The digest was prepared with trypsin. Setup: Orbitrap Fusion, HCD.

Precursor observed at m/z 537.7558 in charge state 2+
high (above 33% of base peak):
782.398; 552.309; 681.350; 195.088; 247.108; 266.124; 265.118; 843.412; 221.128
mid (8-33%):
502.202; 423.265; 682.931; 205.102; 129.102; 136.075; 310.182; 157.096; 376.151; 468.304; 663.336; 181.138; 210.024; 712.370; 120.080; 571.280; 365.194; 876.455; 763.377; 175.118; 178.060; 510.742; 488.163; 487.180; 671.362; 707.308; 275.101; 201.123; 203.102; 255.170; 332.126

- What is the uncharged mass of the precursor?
  The m/z less the proton mass (1.00728), all multiplied by 2, is 1073.497 Da.

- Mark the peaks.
  782.398 y(6) | 552.309 y(4) | 681.350 y(5) | 265.118 a(2) | 423.265 y(3) | 136.075 imm(Y) | 310.182 y(2) | 376.151 b(3)-H2O | 663.336 y(5)-H2O | 181.138 y(1) | 275.101 b(2)-H2O

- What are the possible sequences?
  EYTEEIER[+6.0201]
Posterior probability: 99%
Alternatives: n/a

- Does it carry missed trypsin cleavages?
  The peptide contains none.